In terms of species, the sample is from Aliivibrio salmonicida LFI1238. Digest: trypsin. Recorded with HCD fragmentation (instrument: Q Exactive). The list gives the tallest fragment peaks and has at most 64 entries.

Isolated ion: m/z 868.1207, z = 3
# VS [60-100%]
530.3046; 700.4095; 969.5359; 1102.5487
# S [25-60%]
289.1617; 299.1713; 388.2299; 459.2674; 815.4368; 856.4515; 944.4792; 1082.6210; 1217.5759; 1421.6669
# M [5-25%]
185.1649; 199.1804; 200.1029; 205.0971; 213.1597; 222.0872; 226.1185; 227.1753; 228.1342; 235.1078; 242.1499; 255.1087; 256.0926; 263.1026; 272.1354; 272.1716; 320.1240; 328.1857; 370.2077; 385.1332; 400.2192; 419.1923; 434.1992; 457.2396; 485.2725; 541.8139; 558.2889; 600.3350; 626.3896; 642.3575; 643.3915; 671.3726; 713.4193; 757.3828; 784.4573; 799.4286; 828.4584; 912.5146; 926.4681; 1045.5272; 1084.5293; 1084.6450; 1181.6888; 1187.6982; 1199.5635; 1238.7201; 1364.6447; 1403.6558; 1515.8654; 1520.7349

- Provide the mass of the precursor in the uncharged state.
  From (m/z − 1.00728) × 3 we get 2601.340 Da.

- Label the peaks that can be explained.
  185.1649 internal VL-CO, 199.1804 internal LI-CO, 200.1029 internal QA, 205.0971 internal GF, 213.1597 internal VL, 227.1753 internal LI, 228.1342 internal VQ, 235.1078 internal FD-CO, 242.1499 internal GIA, 263.1026 internal FD, 272.1354 y_2-NH3, 289.1617 y_2, 299.1713 b_3, 320.1240 internal GFD, 328.1857 internal DVL, 370.2077 b_4, 388.2299 y_3, 400.2192 internal GKDV, 419.1923 internal VGFD, 457.2396 b_5, 459.2674 y_4, 485.2725 b_10++, 530.3046 y_5, 541.8139 b_11++, 642.3575 b_7, 643.3915 y_6, 700.4095 y_7, 757.3828 b_8, 815.4368 y_8, 828.4584 a_9, 856.4515 b_9, 926.4681 y_9-H2O, 944.4792 y_9, 969.5359 b_10, 1045.5272 y_10, 1082.6210 b_11, 1084.5293 y_11-H2O, 1102.5487 y_11, 1181.6888 b_12, 1199.5635 y_12-H2O, 1217.5759 y_12, 1238.7201 b_13, 1364.6447 y_13, 1403.6558 y_14-H2O, 1421.6669 y_14, 1520.7349 y_15

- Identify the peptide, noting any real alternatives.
  AVQASGKDVLIVGFDGTEDGIAAVNR
Reliability: 99%
Other candidates: none found

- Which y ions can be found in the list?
  y2, y3, y4, y5, y6, y7, y8, y9, y10, y11, y12, y13, y14 and y15.

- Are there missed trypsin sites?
  The enzyme failed to cut after K7, giving a count of 1.

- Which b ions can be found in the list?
  b3, b4, b5, b7, b8, b9, b10, b11, b12 and b13.